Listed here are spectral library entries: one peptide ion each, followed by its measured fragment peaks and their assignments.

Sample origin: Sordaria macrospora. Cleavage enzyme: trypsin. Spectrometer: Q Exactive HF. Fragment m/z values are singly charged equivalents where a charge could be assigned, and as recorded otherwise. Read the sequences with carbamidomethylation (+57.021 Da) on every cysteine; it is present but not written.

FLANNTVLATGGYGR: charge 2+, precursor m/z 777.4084
MZ=116.071|INT=3.4
MZ=120.081|INT=33.7 "imm F"
MZ=129.102|INT=7.5
MZ=136.076|INT=15.7 "imm Y"
MZ=147.113|INT=4.3
MZ=173.129|INT=6.9 "internal TV-CO"
MZ=175.119|INT=12.0 "y1"
MZ=185.166|INT=7.2 "internal VL-CO"
MZ=186.087|INT=4.4 "internal AN"
MZ=201.123|INT=12.2 "internal TV"
MZ=213.160|INT=6.5 "internal VL"
MZ=216.097|INT=3.5 "internal NT"
MZ=223.109|INT=8.8
MZ=226.119|INT=16.7
MZ=229.092|INT=5.3 "internal NN"
MZ=229.116|INT=2.9
MZ=232.140|INT=5.5 "y2"
MZ=233.165|INT=51.7 "a2"
MZ=251.103|INT=14.4
MZ=261.160|INT=42.1 "b2"
MZ=296.196|INT=3.7
MZ=300.128|INT=3.0 "internal ANN"
MZ=313.154|INT=4.0
MZ=332.197|INT=9.1 "b3"
MZ=341.182|INT=15.3
MZ=364.187|INT=9.1
MZ=383.168|INT=4.9
MZ=401.176|INT=4.7 "internal ANNT"
MZ=446.239|INT=4.2 "b4"
MZ=509.246|INT=25.1 "y5"
MZ=543.259|INT=5.5 "b5-NH3"
MZ=560.279|INT=3.5 "b5"
MZ=610.294|INT=34.8 "y6"
MZ=626.293|INT=5.9
MZ=644.302|INT=6.2 "b6-NH3"
MZ=655.311|INT=4.8
MZ=680.337|INT=4.6
MZ=681.331|INT=60.6 "y7"
MZ=700.360|INT=5.6
MZ=725.361|INT=5.0
MZ=751.375|INT=8.3
MZ=759.370|INT=4.7
MZ=760.392|INT=6.8 "b7"
MZ=768.890|INT=3.7 "precursor-NH3++"
MZ=794.416|INT=100.0 "y8"
MZ=856.441|INT=5.2
MZ=858.448|INT=3.1
MZ=860.473|INT=3.8
MZ=893.486|INT=55.4 "y9"
MZ=927.473|INT=5.3
MZ=990.462|INT=4.7
MZ=994.533|INT=39.5 "y10"
MZ=1045.544|INT=7.3
MZ=1077.498|INT=20.5
MZ=1091.536|INT=6.3
MZ=1108.577|INT=25.0 "y11"
MZ=1109.561|INT=19.5
MZ=1110.547|INT=9.6
MZ=1190.589|INT=15.6
MZ=1204.589|INT=7.0
MZ=1222.617|INT=31.2 "y12"
MZ=1276.628|INT=17.8 "y13-NH3"
MZ=1293.652|INT=45.2 "y13"
MZ=1484.734|INT=6.3
ID confidence: 0.99